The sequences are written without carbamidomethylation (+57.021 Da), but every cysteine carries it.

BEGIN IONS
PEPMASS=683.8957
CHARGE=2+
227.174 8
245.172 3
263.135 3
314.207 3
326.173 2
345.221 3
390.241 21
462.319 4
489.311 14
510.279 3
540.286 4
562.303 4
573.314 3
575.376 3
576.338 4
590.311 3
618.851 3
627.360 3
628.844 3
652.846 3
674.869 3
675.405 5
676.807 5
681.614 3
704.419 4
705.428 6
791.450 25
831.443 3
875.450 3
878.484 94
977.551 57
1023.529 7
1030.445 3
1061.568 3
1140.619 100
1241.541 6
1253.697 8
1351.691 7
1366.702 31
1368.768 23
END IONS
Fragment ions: y4 (575.38) | y5 (704.42) | y6 (791.45) | y7 (878.48) | y8 (977.55) | y9 (1140.62) | y10 (1253.70) | y10²⁺ (627.36) | b2 (227.17) | b3 (390.24) | b4 (489.31) | b5 (576.34) | y9-NH3²⁺ (562.30) | b8-H2O (875.45)
Proposed sequence: ILYVSSETIK(+86.04)K (85%); or ILYVSSETIKK(+86.04) (5%)
Calculated monoisotopic mass: 1365.7755 Da
Error: +1.0 ppm
Explained intensity: 71%
Cleavages seen: 7 of 10
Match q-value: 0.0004
Source protein: Glycine N-acyltransferase (Glyat, Q91XE0)
Observed mass: 1365.777 Da
Order taken from the database: T8-K11

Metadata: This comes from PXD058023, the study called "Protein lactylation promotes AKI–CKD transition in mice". Sample from Mus musculus. Protein digestion was performed with trypsin. Analysis was carried out on timsTOF Pro. Where isotope peaks gave a fragment's charge, it was converted to its singly charged m/z.